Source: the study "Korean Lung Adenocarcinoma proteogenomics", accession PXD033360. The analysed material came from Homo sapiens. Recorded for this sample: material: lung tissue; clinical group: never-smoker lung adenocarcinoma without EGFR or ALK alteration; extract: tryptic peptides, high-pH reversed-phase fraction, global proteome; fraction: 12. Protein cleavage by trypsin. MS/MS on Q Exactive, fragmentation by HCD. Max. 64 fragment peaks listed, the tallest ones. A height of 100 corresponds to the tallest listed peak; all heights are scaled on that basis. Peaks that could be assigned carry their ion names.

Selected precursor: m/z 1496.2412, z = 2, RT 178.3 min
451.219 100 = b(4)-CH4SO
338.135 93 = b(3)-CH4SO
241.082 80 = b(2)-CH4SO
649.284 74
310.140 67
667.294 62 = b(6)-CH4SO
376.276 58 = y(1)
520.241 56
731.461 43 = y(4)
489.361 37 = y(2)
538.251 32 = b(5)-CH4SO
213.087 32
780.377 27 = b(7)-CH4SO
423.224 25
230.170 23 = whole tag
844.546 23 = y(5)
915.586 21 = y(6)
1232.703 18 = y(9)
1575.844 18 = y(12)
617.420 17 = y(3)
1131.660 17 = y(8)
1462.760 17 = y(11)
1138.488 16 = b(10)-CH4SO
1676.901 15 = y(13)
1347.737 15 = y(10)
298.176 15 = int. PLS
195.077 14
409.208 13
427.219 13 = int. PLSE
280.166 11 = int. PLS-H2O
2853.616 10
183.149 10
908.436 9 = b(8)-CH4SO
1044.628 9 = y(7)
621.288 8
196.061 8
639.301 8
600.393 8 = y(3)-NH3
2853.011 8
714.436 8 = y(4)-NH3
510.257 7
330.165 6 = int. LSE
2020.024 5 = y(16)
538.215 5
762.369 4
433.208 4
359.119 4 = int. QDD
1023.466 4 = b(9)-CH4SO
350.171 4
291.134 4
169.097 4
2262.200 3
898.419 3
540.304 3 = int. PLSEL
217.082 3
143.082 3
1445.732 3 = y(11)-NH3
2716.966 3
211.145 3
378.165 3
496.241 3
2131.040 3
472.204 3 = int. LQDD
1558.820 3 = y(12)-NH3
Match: (ac)-M(ox)DPLSELQDDLTLDDTSEALNQLK(tmt) (90%)
Mods: acetylation on the N-terminus, oxidation on M1 and a TMT 6/10/11-plex tag on K24 | Chemical formula: C123[13C]4H208N29[15N]O50S | Calculated mass: 2990.4481 Da | Matched intensity: 68% | Backbone bonds with an ion: 14 of 23 | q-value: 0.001 | Organism: Homo sapiens | Neutral mass: 2990.468 Da | Order not shown by the fragments: M1-Q8, D9-L11